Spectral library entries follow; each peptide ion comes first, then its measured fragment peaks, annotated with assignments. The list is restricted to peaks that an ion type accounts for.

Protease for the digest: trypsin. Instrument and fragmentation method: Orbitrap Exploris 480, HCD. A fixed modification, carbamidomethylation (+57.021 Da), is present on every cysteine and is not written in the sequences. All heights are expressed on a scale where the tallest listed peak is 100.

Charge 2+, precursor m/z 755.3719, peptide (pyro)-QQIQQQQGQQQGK
129.102; 33 "y1-H2O"
130.086; 10 "y1-NH3"
147.112; 23 "y1"
186.123; 8 "y2-H2O"
204.134; 79 "y2"
212.103; 10 "a2"
240.098; 90 "b2"
242.150; 54 "internal-QI"
257.124; 49 "internal-QQ"
314.145; 14 "internal-QQG"
314.182; 16 "y3-H2O"
315.166; 25 "y3-NH3"
325.186; 43 "a3"
332.192; 38 "y3"
353.181; 78 "b3"
370.208; 34 "internal-QIQ"
385.182; 16 "internal-QQQ"
442.205; 13 "internal-QQQG"
442.241; 9 "y4-H2O"
443.224; 24 "y4-NH3"
460.251; 31 "y4"
481.239; 28 "b4"
498.268; 11 "internal-QIQQ"
588.310; 14 "y5"
592.271; 8 "b5-NH3"
609.299; 29 "b5"
628.304; 17 "y6-NH3"
645.331; 100 "y6"
737.360; 22 "b6"
773.389; 51 "y7"
865.417; 11 "b7"
884.421; 52 "y8-NH3"
901.447; 43 "y8"
1012.480; 54 "y9-NH3"
1029.504; 44 "y9"
1140.534; 23 "y10-NH3"
1157.563; 18 "y10"
Chance of being right: 99%

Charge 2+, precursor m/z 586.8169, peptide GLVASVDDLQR
143.117; 52 "a2"
171.112; 55 "b2"
175.119; 35 "y1"
240.133; 7 "internal-VAS-H2O"
258.145; 10 "internal-VAS"
270.181; 37 "b3"
416.260; 19 "y3"
531.288; 19 "y4"
646.315; 38 "y5"
745.381; 27 "y6"
832.412; 90 "y7"
903.451; 100 "y8"
1002.525; 17 "y9"
Chance of being right: 99%

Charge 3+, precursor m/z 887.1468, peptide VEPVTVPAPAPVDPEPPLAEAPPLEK
129.102; 5 "y1-H2O"
147.112; 6 "y1"
169.097; 6 "internal-PA"
169.133; 6 "internal-PV-CO"
197.128; 7 "internal-PV"
199.108; 3 "internal-EP-CO"
201.123; 3 "a2"
227.102; 7 "internal-EP"
229.118; 4 "b2"
258.145; 4 "y2-H2O"
266.150; 4 "internal-PAP"
276.155; 3 "y2"
298.176; 7 "a3"
308.197; 3 "internal-PPL"
312.154; 13 "internal-PVD"
326.171; 3 "b3"
337.186; 7 "internal-PAPA"
365.218; 4 "internal-VPAP"
379.233; 10 "internal-PPLA"
397.244; 5 "internal-PVTV"
411.224; 4 "internal-PLAE"
480.244; 14 "internal-PAPVD"
508.276; 11 "b5-H2O"
526.287; 5 "b5"
532.803; 8 "y10++"
533.305; 11 "internal-PAPAPV"
538.250; 7 "internal-PVDPE"
565.336; 3 "y5-H2O"
579.311; 7 "internal-PPLAEA"
581.328; 100 "y11++"
583.344; 29 "y5"
607.344; 15 "b6-H2O"
625.354; 9 "b6"
654.383; 8 "y6"
694.374; 3 "y13++"
783.426; 5 "y7"
849.951; 8 "y16++"
854.458; 8 "y8"
933.996; 4 "y18++"
967.547; 4 "y9"
1018.042; 4 "y20++"
1018.542; 6 "y20++ isotope"
1064.595; 12 "y10"
1161.651; 23 "y11"
1387.746; 10 "y13"
1502.776; 4 "y14"
1698.896; 3 "y16"
Chance of being right: 99%

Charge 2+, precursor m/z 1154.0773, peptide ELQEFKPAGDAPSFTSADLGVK
120.081; 9 "imm F"
129.102; 26 "y1-H2O"
147.113; 5 "y1"
258.109; 15 "internal-QE"
276.171; 12 "internal-FK"
303.202; 13 "y3"
353.182; 17 "b3-H2O"
371.193; 13 "b3"
405.177; 6 "internal-QEF"
416.286; 13 "y4"
482.225; 15 "b4-H2O"
500.234; 28 "b4"
531.317; 5 "y5"
619.308; 5 "a5"
629.289; 4 "b5-H2O"
647.304; 16 "b5"
689.381; 8 "y7"
790.429; 5 "y8"
830.929; 15 "y17++"
1115.535; 11 "b10"
1121.581; 18 "y11"
1145.063; 18 "p-H2O++"
1192.623; 18 "y12"
1364.667; 9 "y14"
1514.754; 6 "y16-H2O"
1532.758; 100 "y16"
1660.849; 14 "y17"
1891.870; 7 "b18"
Chance of being right: 98%

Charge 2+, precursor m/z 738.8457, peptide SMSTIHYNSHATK
110.071; 51 "imm H"
129.102; 19 "y1-H2O"
130.086; 7 "y1-NH3"
147.113; 15 "y1"
191.084; 54 "a2"
219.079; 44 "b2"
230.150; 8 "y2-H2O"
248.160; 41 "y2"
251.150; 5 "internal-IH"
288.100; 11 "b3-H2O"
306.112; 9 "b3"
319.197; 26 "y3"
389.148; 45 "b4-H2O"
407.159; 10 "b4"
456.258; 10 "y4"
470.224; 6 "y8-H2O++"
470.716; 5 "y8-NH3++"
479.229; 41 "y8++"
502.232; 10 "b5-H2O"
535.772; 13 "y9++"
543.287; 11 "y5"
570.749; 6 "b10-H2O++"
579.753; 16 "b10++"
586.297; 12 "y10++"
615.271; 21 "b11++"
620.807; 8 "y11-H2O++"
629.812; 29 "y11++"
656.789; 6 "b12-H2O++"
657.324; 20 "y6"
665.797; 14 "b12++"
695.334; 7 "y12++"
729.843; 17 "p-H2O++"
802.378; 8 "y7-H2O"
820.393; 58 "y7"
934.408; 6 "b8"
939.436; 16 "y8-H2O"
957.452; 100 "y8"
1003.428; 8 "b9-H2O"
1021.440; 18 "b9"
1070.538; 24 "y9"
1130.509; 6 "a10"
1140.488; 6 "b10-H2O"
1158.499; 9 "b10"
1171.581; 8 "y10"
1229.529; 13 "b11"
1240.608; 6 "y11-H2O"
1258.617; 25 "y11"
Chance of being right: 99%